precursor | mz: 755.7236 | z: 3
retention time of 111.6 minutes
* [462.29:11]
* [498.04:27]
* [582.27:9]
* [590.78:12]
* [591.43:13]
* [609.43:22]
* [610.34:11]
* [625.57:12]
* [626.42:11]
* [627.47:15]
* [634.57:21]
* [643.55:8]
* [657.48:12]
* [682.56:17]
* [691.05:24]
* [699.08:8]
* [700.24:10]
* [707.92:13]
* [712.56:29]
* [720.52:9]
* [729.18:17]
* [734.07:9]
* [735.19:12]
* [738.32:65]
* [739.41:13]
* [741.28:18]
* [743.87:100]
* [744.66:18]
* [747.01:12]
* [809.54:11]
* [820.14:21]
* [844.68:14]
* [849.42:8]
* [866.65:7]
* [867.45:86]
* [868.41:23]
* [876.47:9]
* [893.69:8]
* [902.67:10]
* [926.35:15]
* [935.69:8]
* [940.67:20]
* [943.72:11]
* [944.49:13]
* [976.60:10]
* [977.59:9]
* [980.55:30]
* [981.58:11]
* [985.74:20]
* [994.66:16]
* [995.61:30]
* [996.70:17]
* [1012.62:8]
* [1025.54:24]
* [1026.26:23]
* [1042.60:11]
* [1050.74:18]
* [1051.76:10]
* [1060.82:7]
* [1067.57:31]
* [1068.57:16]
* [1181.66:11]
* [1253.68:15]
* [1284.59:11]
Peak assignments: 867.45 [y7], 738.32 [y6], 1067.57 [y9], 980.55 [y8], 691.05 [b13-H2O++], 1025.54 [y18++], 868.41 [y7 isotope], 609.43 [y5], 940.67 [y16++], 1068.57 [y9 isotope], 1253.68 [y10], 627.47 [y10++ or y16+++], 739.41 [y6 isotope], 610.34 [y5 isotope], 462.29 [y4], 981.58 [y8 isotope], 902.67 [b16++], 720.52 [y12++], 582.27 [b6-NH3], 643.55 [b12++], 849.42 [y7-H2O], 1012.62 [b10], 893.69 [b16-H2O++], 866.65 [b9-NH3], 1060.82 [y19-NH3++]
Candidates, best first:
#1 QSGLGRLNGEWSLEEFTTLK - 0.99
Calculated mass: 2264.1437 Da | Cleavages seen: 10 of 19 | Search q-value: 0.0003 | Protein: Benzaldehyde dehydrogenase YfmT (yfmT, O06478) | Stretches of unproven order: Q1-S2, G3-L4, G5-N8, G9-E10, T17-K20

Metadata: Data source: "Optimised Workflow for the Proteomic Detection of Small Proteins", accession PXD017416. Taxonomy: Bacillus subtilis subsp. subtilis str. 168. Recorded for this sample: strain: 168 trp+; material: cells; extract: Lys-C digest; method: LTQ Orbitrap Elite, CID. Fragmentation mode: CID. Fragment tolerance: 0.5 m/z.